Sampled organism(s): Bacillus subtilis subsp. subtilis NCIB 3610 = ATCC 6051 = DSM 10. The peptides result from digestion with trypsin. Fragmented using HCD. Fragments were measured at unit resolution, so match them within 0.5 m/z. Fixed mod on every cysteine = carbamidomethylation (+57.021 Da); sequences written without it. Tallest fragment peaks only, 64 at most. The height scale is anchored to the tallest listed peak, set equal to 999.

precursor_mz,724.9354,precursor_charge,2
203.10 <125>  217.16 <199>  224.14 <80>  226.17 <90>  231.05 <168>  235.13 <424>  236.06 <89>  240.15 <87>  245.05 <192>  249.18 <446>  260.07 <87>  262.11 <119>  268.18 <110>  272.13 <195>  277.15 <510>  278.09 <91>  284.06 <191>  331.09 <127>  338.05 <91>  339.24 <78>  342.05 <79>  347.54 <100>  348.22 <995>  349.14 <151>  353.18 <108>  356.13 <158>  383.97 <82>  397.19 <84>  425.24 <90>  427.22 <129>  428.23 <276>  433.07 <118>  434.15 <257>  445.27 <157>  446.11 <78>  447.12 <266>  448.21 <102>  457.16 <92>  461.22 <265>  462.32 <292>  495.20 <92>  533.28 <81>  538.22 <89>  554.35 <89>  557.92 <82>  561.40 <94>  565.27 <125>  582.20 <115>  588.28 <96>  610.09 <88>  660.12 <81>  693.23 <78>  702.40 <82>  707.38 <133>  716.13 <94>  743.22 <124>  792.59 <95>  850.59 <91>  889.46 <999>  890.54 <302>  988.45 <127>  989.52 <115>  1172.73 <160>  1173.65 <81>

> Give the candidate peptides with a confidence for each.
IYALVPLNHPLAK, 99%

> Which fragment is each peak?
y3 (331.09), y4 (428.23), y5 (565.27), y8 (889.46), y8^2 (445.27), y9 (988.45), y11 (1172.73), b2 (277.15), b3 (348.22), b4 (461.22), a2 (249.18), p-H2O^2 (716.13), y8 13C (890.54), y11 13C (1173.65)

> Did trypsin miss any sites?
Zero missed sites.

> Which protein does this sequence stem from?
Transcriptional dual regulator GltC (gltC, P20668), residues 166 to 178.